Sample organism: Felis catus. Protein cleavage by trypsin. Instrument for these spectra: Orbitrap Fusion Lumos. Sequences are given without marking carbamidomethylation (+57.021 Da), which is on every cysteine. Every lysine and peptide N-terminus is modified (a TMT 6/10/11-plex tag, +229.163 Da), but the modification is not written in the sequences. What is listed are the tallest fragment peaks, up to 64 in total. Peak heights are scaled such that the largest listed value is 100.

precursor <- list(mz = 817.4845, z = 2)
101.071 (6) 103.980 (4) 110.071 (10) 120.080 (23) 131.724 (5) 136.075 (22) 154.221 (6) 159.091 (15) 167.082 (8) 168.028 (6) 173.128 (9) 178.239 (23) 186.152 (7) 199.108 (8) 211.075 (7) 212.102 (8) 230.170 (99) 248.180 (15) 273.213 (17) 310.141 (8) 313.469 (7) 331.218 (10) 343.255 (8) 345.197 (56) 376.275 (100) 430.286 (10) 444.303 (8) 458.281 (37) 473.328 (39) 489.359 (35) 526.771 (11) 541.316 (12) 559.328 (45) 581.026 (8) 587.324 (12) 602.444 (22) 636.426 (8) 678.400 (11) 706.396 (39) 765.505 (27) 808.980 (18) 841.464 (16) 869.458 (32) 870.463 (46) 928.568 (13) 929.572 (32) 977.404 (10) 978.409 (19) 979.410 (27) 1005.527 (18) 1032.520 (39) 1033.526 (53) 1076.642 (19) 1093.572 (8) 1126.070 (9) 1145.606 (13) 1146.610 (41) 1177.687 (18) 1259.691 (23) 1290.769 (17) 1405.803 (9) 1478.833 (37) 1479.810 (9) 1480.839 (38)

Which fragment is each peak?
ion	m/z
y1 +K	376.275
y2 +I	489.359
y3 +L	602.444
y4 +Y	765.505
y5 +Y	928.568
b1 +D	345.197
b2 +L	458.281
b3 +T	559.328
b4 +F	706.396
b5 +Y	869.458
b6 +Y	1032.520
b7 +L	1145.606
b3-H2O	541.316
a2	430.286
a4	678.400
a5	841.464
F immonium	120.080
Y immonium	136.075
cleaved tag	230.170

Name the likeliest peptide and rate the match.
DLTFYYLIK
Confidence: very high, 99%
Lower-ranked matches: none close